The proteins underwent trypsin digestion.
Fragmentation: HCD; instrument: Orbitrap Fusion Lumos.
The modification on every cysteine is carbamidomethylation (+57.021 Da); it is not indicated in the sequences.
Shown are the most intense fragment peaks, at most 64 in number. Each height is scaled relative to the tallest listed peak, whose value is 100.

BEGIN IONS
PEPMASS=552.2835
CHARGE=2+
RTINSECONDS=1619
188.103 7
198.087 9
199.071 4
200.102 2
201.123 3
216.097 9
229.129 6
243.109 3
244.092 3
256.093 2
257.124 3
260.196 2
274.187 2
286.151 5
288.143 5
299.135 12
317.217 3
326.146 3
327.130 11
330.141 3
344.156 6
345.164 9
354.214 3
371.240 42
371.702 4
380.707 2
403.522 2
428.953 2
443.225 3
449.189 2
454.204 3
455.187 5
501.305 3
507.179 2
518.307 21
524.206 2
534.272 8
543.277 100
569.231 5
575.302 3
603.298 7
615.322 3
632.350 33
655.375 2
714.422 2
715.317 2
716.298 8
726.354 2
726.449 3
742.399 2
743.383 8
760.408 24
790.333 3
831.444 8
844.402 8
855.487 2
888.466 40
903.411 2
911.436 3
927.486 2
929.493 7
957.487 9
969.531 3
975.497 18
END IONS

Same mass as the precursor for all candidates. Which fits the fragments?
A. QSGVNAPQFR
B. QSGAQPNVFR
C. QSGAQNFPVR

The peptide is QSGAQNFPVR (C). Count of matched b and y ions: 4 for A, 8 for B and 11 for C.

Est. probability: 0.99
Fragment matches: 274.187: y2, 371.240: y3, 518.307: y4, 632.350: y5, 760.408: y6, 380.707: y6^2, 831.444: y7, 888.466: y8, 975.497: y9, 216.097: b2, 344.156: b4, 354.214: y3-17, 615.322: y5-17, 743.383: y6-17, 957.487: y9-18, 198.087: b2-18, 199.071: b2-17, 256.093: b3-17, 326.146: b4-18, 327.130: b4-17, 454.204: b5-18, 455.187: b5-17, 569.231: b6-17, 715.317: b7-18, 716.298: b7-17, 911.436: b9-18, 188.103: a2, 543.277: p-18^2, 200.102: internal AQ, 243.109: internal QN, 257.124: internal GAQ
Apparently also in the isolation window: GRGGAGFPSGLK/2 at m/z 552.30, with 260.196: y2, 317.217: y3, 501.305: y5, 603.298: b7, 844.402: b10